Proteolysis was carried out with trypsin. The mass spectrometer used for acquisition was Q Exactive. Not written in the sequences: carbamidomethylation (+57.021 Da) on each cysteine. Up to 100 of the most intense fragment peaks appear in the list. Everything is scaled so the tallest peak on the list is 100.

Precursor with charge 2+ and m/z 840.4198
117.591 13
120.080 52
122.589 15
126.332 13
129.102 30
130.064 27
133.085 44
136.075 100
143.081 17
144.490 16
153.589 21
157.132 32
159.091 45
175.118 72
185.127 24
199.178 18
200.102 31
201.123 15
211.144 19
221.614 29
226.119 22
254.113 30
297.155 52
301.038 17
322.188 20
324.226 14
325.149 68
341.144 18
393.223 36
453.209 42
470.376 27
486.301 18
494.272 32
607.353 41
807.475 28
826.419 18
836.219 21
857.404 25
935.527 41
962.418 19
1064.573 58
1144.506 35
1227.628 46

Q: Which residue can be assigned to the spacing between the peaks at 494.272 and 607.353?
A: The gap equals 113.081 and corresponds to leucine or isoleucine (L/I), which has a residue mass of 113.084.

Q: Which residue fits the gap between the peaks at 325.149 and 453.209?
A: Observed difference: 128.060. Matching residue: glutamine (Q). Residue mass: 128.059.

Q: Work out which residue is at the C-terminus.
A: The residue is arginine (R).

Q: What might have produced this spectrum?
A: (-17.03)-QAAAQYEQTVLTAFR (0.99)

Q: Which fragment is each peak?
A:
mz,ion
120.080,imm(F)
136.075,imm(Y)
143.081,AA internal
175.118,y1
200.102,AQ internal
201.123,TV internal
226.119,a3
254.113,b3
297.155,a4
322.188,y2
325.149,b4
393.223,y3
453.209,b5
494.272,y4
607.353,y5
807.475,y7
935.527,y8
1064.573,y9
1227.628,y10

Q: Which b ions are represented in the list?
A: b3, b4 and b5.